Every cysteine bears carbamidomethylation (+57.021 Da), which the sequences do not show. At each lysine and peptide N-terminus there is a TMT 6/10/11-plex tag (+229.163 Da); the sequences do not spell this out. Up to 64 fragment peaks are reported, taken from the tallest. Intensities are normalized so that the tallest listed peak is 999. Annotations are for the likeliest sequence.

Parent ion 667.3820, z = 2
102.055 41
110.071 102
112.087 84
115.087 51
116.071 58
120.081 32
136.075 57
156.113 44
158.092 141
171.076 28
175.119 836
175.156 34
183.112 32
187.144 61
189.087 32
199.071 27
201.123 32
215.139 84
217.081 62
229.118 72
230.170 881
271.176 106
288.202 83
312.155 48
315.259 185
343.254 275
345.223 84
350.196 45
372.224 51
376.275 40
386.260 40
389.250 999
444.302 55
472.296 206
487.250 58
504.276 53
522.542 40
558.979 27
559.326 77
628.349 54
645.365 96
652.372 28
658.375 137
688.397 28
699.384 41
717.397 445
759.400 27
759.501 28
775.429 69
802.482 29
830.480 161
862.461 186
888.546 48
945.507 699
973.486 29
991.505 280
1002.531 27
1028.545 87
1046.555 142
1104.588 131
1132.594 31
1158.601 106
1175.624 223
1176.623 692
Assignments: y1 +R (175.12), y2 +L (288.20), y3 +T (389.25), y4 +D (504.28), y6 +AI (688.40), y7 +S (775.43), y8 +S (862.46), y9 +E (991.51), b1 +I (343.25), b2 +E (472.30), b3 +S (559.33), b5 +SA (717.40), b6 +I (830.48), b7 +D (945.51), b8 +T (1046.56), y1-NH3 (158.09), y2-NH3 (271.18), y3-NH3 (372.22), y4-NH3 (487.25), y9-H2O (973.49), b4-H2O (628.35), b5-H2O (699.38), b8-H2O (1028.55), a1 (315.26), a2 (444.30), a6 (802.48), prec-H2O++ (658.38), internal-TL-CO (187.14), internal-ES-CO (189.09), internal-ES-H2O (199.07), internal-ID-CO (201.12), internal-TL (215.14), internal-ES (217.08), internal-ID (229.12), imm(E) (102.06), imm(R-NH3) (112.09), whole tag (230.17)
Proposed sequence: IESSAIDTLR
Match confidence: high
Modifications: only the fixed ones
Chemical formula: C54[13C]4H101N14[15N]O20
Precursor mass error: +3.2 ppm
Matched intensity: 76%
Bonds covered: 9 of 9
Observed mass: 1332.749 Da

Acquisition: This sample is of Nematostella vectensis origin. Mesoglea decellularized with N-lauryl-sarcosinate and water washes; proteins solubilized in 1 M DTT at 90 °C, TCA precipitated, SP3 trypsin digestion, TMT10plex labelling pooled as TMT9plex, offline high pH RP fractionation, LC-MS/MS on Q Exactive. Sample details: material: decellularized mesoglea (extracellular matrix). Digestion of the proteins employed trypsin. Analysis was carried out on Q Exactive.